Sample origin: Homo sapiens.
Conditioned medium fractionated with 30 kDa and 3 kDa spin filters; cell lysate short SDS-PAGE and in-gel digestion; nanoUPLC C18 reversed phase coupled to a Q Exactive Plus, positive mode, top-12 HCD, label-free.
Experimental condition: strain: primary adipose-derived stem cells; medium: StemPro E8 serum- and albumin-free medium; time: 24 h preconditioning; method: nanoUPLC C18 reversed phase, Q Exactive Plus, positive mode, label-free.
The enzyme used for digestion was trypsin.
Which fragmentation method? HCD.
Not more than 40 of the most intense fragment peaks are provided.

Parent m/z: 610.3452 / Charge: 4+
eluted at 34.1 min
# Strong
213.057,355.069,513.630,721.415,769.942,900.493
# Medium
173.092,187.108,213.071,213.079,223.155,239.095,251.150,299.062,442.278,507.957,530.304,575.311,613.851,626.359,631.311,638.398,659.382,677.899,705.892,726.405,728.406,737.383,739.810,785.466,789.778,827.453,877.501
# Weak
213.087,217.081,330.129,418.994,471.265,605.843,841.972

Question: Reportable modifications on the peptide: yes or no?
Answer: No, nothing to report.

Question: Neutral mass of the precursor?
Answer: First m/z − 1.00728, then × 4: 2437.352 Da.

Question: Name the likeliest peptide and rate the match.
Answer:
1) ATIRPVFDPSKVRASGPGLERGK 0.99

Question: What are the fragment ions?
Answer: 173.092 (b2), 187.108 (y2-NH3), 213.087 (internal DP), 442.278 (b4), 471.265 (y4-H2O), 513.630 (b14+++), 605.843 (parent-H2O++++), 613.851 (y12++), 638.398 (b6), 659.382 (y6), 677.899 (y13++), 721.415 (y14++), 769.942 (b14++), 785.466 (b7), 789.778 (y22+++), 827.453 (y16++), 841.972 (b16++), 900.493 (b8)

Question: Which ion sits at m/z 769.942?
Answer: Peak at m/z 769.942, assigned b14++: the first 14 residues (ATIRPVFDPSKVRA), charge 2+.

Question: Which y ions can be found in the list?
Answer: y6, y12, y13, y14, y16 and y22.